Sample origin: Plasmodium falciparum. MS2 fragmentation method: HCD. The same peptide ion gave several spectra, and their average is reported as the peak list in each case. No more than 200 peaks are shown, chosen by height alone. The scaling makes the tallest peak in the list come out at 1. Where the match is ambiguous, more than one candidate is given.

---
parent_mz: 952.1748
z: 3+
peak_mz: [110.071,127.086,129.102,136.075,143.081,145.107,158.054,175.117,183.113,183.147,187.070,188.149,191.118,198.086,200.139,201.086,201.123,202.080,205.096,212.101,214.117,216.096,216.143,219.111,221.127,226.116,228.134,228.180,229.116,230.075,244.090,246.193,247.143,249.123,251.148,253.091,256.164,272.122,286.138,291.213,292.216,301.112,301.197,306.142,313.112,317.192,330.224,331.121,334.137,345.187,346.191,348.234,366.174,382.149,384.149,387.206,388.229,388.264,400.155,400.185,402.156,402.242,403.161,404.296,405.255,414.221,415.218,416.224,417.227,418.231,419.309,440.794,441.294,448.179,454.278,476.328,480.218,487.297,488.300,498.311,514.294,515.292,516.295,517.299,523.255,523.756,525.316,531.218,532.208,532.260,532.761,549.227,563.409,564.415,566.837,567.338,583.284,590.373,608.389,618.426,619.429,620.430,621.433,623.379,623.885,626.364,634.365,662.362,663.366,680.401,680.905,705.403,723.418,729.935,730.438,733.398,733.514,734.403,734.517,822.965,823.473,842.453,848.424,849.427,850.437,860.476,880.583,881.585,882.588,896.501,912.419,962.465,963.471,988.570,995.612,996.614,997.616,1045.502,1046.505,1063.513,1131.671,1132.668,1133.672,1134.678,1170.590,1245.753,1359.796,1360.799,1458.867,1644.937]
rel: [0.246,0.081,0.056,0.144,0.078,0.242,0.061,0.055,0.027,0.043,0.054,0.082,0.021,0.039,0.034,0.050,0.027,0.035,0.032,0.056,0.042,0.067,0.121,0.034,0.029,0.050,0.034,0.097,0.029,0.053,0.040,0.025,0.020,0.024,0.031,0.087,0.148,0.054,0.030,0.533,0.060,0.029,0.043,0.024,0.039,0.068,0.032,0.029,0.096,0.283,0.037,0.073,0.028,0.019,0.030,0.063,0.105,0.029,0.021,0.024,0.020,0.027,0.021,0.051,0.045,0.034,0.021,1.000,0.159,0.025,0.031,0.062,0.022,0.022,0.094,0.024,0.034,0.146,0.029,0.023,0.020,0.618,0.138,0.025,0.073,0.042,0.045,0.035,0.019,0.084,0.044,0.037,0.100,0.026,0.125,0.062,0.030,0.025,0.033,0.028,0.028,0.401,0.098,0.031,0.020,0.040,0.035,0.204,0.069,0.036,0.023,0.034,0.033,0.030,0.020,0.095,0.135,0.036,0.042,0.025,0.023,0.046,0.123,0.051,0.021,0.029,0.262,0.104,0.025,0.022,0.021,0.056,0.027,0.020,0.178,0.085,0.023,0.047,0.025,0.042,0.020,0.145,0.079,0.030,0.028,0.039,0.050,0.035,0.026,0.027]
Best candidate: [+144.1021]-AEAVFADNTFGEVNLHDFIGK[+144.1021]K[+144.1021] [very high, 99%]
Chemical formula: C122[13C]9H200N31[15N]3O37 | Theoretical neutral mass: 2853.5027 Da | Intensity explained: 78% | Order not shown by the fragments: G11-E12
Fragment matches:
mz,ion
110.071,immonium H
145.107,cleaved tag
187.070,internal AD
188.149,a(1)
191.118,internal FA-CO
198.086,internal NT-H2O
200.139,internal NL-CO
201.086,internal EA
201.123,internal EV-CO
202.080,internal DN-CO
205.096,internal FG
214.117,internal VN
216.096,internal NT
216.143,b(1)
219.111,internal FA
221.127,internal TF-CO
228.134,internal NL
229.116,internal EV
230.075,internal DN
247.143,internal VF
249.123,internal TF
251.148,internal LH
253.091,internal HD
286.138,internal GEV
291.213,y(1)
292.216,y(1) 13C
301.112,internal ADN
306.142,internal TFG
313.112,internal DNT-H2O
317.192,a(2)
330.224,internal GK[+144.1021]
331.121,internal DNT
334.137,internal FAD
345.187,b(2)
346.191,b(2) 13C
366.174,internal LHD
388.229,a(3)
400.155,internal HDF
400.185,internal GEVN
402.156,internal ADNT
416.224,b(3)
417.227,b(3) 13C
418.231,b(3) 13C2
440.794,y(5)²⁺
441.294,y(5)²⁺ 13C
448.179,internal FADN
480.218,internal NLHD
487.297,a(4)
488.300,a(4) 13C
498.311,y(6)²⁺
515.292,b(4)
516.295,b(4) 13C
517.299,b(4) 13C2
563.409,y(2)
564.415,y(2) 13C
566.837,y(7)²⁺
567.338,y(7)²⁺ 13C
590.373,internal FIGK[+144.1021]
620.430,y(3)
621.433,y(3) 13C
623.379,y(8)²⁺
623.885,y(8)²⁺ 13C
634.365,a(5)
662.362,b(5)
663.366,b(5) 13C
680.401,y(9)²⁺
680.905,y(9)²⁺ 13C
705.403,a(6)
729.935,y(10)²⁺
730.438,y(10)²⁺ 13C
733.398,b(6)
733.514,y(4)
734.403,b(6) 13C
734.517,y(4) 13C
822.965,y(12)²⁺
823.473,y(12)²⁺ 13C
848.424,b(7)
849.427,b(7) 13C
850.437,b(7) 13C2
880.583,y(5)
881.585,y(5) 13C
882.588,y(5) 13C2
896.501,y(13)²⁺
962.465,b(8)
963.471,b(8) 13C
995.612,y(6)
996.614,y(6) 13C
997.616,y(6) 13C2
1045.502,b(9)-H2O
1046.505,b(9)-H2O 13C
1063.513,b(9)
1132.668,y(7)
1133.672,y(7) 13C
1134.678,y(7) 13C2
1245.753,y(8)
1359.796,y(9)
1360.799,y(9) 13C
1458.867,y(10)
1644.937,y(12)